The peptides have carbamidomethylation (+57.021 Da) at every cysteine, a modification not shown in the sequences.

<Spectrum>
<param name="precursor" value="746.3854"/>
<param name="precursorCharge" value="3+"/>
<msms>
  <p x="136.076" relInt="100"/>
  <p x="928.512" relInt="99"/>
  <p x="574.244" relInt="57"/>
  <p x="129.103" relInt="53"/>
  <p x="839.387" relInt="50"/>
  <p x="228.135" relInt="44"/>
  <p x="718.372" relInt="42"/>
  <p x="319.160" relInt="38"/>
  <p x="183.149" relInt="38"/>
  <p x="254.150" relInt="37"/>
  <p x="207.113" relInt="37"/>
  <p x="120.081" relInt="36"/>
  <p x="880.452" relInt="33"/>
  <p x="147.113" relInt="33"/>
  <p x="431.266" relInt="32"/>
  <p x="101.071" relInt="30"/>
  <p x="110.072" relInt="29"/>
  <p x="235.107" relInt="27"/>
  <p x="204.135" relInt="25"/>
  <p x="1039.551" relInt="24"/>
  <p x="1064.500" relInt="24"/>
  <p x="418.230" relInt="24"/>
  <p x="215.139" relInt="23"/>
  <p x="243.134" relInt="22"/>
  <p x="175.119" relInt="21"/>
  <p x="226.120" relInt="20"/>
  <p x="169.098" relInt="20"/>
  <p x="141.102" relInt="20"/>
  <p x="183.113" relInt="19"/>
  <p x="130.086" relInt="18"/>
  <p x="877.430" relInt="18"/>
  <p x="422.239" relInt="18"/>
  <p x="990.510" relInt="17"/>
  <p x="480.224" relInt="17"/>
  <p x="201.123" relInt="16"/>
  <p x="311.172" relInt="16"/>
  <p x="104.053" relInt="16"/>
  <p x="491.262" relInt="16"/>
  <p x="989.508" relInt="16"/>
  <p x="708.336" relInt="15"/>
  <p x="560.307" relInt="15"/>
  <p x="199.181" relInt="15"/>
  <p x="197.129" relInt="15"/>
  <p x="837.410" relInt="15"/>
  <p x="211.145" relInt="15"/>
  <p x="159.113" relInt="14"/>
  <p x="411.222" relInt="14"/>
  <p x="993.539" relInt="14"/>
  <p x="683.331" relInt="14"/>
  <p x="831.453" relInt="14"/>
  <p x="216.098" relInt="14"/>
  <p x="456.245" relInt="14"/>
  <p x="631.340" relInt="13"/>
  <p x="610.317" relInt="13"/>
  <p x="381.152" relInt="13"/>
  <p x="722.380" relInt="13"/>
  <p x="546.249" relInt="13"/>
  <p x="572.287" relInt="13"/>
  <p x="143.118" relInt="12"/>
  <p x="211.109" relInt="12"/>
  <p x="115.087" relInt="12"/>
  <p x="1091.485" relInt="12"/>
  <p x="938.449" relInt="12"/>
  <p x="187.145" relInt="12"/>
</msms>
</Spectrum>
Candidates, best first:
#1 MSFHAPPAVGSVQPLSAEGQVK (90%)
Elemental formula: C99H157N27O30S
Mass error: +1.5 ppm
Explained intensity: 44%
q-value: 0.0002
From protein: RSC complex subunit (NCU08003, Q7SAN7)
Location: 665-686
Precursor neutral mass: 2236.134 Da
Peak labels: 147.113 y1; 431.266 y4; 560.307 y5; 631.340 y6; 718.372 y7; 831.453 y8; 928.512 y9; 574.244 b5; 839.387 b8; 938.449 b9; 129.103 y1-H2O; 130.086 y1-NH3; 456.245 y9-NH3++; 1039.551 y10-NH3; 1064.500 b11-H2O; 546.249 a5; 228.135 internal AVG; 422.239 internal PPAVG; 101.071 imm Q; 104.053 imm M; 110.072 imm H; 120.081 imm F

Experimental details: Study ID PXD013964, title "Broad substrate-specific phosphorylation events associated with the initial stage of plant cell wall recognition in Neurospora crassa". Material from Neurospora crassa was analysed. The sample: strain: FGSC 2489; genotype: wild type; medium: Vogel's salts, pre-grown on 2% sucrose; treatment: D-galacturonic acid + L-rhamnose; dose: 1 mM each; time: 2 minute. The digestion used trypsin. The peptides were measured on Q Exactive.